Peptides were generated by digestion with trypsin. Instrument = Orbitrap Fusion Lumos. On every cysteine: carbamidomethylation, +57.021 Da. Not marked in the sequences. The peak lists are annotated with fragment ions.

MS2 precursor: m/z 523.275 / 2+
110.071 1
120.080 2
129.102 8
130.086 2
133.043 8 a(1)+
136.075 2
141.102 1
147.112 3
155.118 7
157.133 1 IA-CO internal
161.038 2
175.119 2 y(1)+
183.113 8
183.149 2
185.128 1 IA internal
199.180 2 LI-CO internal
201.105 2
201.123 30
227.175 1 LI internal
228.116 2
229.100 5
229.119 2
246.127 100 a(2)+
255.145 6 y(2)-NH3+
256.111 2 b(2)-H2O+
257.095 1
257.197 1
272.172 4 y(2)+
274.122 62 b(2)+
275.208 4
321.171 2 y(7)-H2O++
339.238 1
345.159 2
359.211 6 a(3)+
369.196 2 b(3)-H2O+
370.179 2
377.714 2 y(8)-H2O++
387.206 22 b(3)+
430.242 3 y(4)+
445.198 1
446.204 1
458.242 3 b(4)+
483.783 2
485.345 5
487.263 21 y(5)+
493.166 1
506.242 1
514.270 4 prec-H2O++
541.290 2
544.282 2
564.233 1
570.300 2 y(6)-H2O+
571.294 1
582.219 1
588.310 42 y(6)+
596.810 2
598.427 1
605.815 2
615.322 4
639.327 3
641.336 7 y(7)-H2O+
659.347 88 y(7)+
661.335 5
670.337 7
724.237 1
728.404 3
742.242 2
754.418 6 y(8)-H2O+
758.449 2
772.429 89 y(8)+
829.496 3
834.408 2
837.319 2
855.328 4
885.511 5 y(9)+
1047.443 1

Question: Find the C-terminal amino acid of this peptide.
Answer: Arginine, written R.

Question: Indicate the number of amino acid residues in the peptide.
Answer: Its length is 10 residues.

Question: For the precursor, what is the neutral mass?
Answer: Neutral mass: 1044.535 Da; formula: (m/z − 1.00728) × 2.

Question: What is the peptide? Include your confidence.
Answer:
1) CLIATGGTPR	0.99